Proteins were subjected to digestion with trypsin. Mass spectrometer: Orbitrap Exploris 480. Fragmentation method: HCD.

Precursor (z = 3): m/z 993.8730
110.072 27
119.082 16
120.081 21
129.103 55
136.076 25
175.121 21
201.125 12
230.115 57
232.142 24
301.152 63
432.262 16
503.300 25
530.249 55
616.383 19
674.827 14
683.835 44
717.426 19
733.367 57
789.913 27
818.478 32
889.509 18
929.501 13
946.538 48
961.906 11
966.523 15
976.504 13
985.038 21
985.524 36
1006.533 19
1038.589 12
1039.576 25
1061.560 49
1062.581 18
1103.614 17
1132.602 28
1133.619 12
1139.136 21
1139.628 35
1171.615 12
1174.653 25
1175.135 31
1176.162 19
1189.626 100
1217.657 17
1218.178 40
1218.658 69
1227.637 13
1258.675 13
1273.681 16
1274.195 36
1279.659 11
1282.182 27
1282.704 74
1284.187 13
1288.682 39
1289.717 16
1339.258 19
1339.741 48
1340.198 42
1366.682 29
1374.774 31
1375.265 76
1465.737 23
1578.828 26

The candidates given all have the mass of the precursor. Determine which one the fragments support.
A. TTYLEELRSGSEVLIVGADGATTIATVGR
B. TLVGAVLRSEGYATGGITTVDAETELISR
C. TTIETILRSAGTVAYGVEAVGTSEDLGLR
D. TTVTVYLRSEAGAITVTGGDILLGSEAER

TTYLEELRSGSEVLIVGADGATTIATVGR, candidate A. b and y ion matches: 19 for A, 2 for B, 2 for C and 1 for D.

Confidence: 90%
Ions assigned: 136.076 -> imm Y, 175.121 -> y1, 230.115 -> int(GAT), 232.142 -> y2, 432.262 -> y4, 503.300 -> y5, 616.383 -> y6, 674.827 -> b12-H2O 2+, 683.835 -> b12 2+, 717.426 -> y7, 733.367 -> b13 2+, 789.913 -> b14 2+, 818.478 -> y8, 889.509 -> y9, 929.501 -> y10-NH3, 946.538 -> y10, 1006.533 -> b8, 1061.560 -> y11, 1132.602 -> y12, 1171.615 -> y13-H2O, 1189.626 -> y13, 1288.682 -> y14, 1366.682 -> b12, 1465.737 -> b13, 1578.828 -> b14